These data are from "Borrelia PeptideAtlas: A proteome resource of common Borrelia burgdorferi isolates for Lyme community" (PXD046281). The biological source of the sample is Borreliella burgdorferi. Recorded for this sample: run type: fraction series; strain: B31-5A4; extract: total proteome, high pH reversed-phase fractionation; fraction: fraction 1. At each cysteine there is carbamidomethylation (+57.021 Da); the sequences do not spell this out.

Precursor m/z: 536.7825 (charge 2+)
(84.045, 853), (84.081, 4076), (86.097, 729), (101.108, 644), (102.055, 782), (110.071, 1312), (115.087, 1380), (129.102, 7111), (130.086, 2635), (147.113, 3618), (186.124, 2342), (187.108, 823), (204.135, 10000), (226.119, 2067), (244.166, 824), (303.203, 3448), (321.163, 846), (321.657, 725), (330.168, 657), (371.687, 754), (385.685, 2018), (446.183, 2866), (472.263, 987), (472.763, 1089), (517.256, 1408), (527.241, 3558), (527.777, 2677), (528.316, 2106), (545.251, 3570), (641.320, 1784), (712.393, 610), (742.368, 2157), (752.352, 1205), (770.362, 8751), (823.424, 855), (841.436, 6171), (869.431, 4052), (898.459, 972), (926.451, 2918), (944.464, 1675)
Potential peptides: no peptide assigned